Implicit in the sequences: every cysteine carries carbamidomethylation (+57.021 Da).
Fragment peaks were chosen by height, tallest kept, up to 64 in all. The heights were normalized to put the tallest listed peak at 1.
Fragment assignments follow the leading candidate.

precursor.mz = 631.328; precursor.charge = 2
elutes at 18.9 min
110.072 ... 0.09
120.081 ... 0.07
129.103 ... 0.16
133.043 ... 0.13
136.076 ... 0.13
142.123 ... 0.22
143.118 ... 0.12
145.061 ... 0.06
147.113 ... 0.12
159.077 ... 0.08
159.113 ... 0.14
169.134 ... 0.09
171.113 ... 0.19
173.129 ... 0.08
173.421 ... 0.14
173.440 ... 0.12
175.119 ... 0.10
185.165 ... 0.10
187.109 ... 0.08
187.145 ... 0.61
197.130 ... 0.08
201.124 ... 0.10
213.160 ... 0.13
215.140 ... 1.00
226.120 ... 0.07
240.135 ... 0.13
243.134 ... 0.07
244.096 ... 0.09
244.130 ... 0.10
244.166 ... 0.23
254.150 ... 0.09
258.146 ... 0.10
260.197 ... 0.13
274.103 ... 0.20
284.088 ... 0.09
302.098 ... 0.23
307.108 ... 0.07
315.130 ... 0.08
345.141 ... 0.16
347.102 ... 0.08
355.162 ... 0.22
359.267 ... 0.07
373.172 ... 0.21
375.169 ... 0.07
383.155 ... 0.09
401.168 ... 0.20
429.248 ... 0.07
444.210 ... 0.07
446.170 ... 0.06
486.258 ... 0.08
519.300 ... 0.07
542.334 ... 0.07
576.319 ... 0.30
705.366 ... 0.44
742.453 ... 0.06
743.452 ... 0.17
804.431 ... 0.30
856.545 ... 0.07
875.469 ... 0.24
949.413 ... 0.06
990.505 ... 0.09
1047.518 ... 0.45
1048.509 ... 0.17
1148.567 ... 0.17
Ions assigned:
129.103  y1-H2O
133.043  C(cam) immonium
143.118  internal AV-CO
147.113  y1
159.077  internal TG
171.113  internal AV
185.165  internal VL-CO
187.145  a2
197.130  b2-H2O
213.160  internal VL
215.140  b2
244.096  internal GDA
244.166  a3
254.150  b3-H2O
260.197  y2
274.103  internal TGD
345.141  internal TGDA
347.102  internal EGC
359.267  y3
446.170  internal VEGC
519.300  y4
576.319  y5
705.366  y6
804.431  y7
875.469  y8
990.505  y9
1047.518  y10
1148.567  y11
Candidates:
1. ITGDAVEGCVLK, probability 99%
PTMs: only the fixed ones; Molecular formula: C53H92N14O19S; Calculated monoisotopic mass: 1260.6384 Da; Explained intensity: 60%; Cleavages seen: 11 of 11; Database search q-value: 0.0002; Neutral mass: 1260.641 Da; Order not shown by the fragments: none

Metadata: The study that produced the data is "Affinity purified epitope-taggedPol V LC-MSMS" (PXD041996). The origin of the sample is Arabidopsis thaliana. The sample: strain: T87 cell line; material: cultured cells; genotype: stably expressing 3xFLAG-10xHis-NRPE1 and GFP; extract: anti-FLAG affinity purified Pol V complex; medium: JPL3 medium. The protease here was trypsin. Fragment spectra were generated by HCD and measured on Q Exactive.